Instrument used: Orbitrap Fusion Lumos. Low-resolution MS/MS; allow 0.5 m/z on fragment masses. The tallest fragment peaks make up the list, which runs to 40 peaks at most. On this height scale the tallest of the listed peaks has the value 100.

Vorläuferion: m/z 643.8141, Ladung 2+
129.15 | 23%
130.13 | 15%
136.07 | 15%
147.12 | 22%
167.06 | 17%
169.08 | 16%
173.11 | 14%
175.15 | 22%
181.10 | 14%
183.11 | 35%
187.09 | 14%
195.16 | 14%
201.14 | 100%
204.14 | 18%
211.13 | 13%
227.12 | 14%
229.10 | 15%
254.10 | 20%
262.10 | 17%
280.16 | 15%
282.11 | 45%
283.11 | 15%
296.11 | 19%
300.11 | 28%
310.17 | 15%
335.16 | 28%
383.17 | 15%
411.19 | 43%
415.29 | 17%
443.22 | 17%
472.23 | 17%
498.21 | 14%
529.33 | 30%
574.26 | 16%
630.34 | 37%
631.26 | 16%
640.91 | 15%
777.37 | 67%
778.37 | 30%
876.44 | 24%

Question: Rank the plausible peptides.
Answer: [Ammonia-loss]-QVAEVFTGHMGK 99%

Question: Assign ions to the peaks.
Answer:
* 129.15 = y1-H2O
* 147.12 = y1
* 183.11 = a2
* 187.09 = y2-NH3
* 204.14 = y2
* 211.13 = b2
* 254.10 = a3
* 282.11 = b3
* 335.16 = y3
* 383.17 = a4
* 411.19 = b4
* 472.23 = y4
* 529.33 = y5
* 630.34 = y6
* 631.26 = y6 isotope
* 777.37 = y7
* 778.37 = y7 isotope
* 876.44 = y8